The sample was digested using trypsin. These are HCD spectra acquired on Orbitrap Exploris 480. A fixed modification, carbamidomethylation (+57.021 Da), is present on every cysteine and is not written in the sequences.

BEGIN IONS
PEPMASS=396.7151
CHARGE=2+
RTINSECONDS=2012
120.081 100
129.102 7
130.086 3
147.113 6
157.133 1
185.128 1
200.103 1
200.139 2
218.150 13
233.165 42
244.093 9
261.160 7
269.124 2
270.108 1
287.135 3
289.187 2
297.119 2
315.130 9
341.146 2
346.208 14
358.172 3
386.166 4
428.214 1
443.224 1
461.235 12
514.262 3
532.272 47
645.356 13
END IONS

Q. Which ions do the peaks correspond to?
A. {"120.081": "immonium F", "129.102": "y1-H2O", "130.086": "y1-NH3", "147.113": "y1", "157.133": "LA-CO internal", "185.128": "LA internal", "200.103": "GAA internal", "200.139": "y2-H2O", "218.150": "y2", "233.165": "a2", "244.093": "ADG internal", "261.160": "b2", "289.187": "y3", "315.130": "ADGA internal", "346.208": "y4", "443.224": "y5-H2O", "461.235": "y5", "514.262": "y6-H2O", "532.272": "y6", "645.356": "y7"}

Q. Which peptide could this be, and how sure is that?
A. FLADGAAK
Match confidence: 0.99
Next best: none in contention